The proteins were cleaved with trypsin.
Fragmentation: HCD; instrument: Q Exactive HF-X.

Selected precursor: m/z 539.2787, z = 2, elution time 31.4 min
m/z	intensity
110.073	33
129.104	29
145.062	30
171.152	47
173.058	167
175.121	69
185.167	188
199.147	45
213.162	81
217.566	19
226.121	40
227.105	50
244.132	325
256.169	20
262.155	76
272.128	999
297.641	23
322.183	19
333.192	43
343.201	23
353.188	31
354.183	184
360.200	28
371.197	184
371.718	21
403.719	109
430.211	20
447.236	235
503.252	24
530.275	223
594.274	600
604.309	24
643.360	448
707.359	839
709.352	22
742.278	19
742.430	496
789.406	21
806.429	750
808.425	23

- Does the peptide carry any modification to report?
  Yes, it carries oxidation on M6.

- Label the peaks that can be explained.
  175.121: y1 | 262.155: y2 | 333.192: y3 | 447.236: y4 | 594.274: y5 | 297.641: y5++ | 707.359: y6 | 354.183: y6++ | 806.429: y7 | 403.719: y7++ | 173.058: b2 | 272.128: b3 | 371.197: b4 | 430.211: y4-NH3 | 643.360: y6-CH4SO | 322.183: y6-CH4SO++ | 742.430: y7-CH4SO | 789.406: y7-NH3 | 371.718: y7-CH4SO++ | 353.188: b4-H2O | 145.062: a2 | 244.132: a3 | 343.201: a4 | 530.275: precursor-H2O++ | 171.152: int VV-CO | 185.167: int VI-CO | 199.147: int VV | 213.162: int VI | 256.169: int GVV | 360.200: int VIM(+15.99)

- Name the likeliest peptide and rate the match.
  DGVVIM(+15.99)NASR
Confidence in the match: confident

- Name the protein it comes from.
  D-2-hydroxyacid dehydrogenase (KII88_01700, A0AB35FX83, Leuconostoc gelidum), residues 226 to 235 (other genes whose proteins hold it: 1).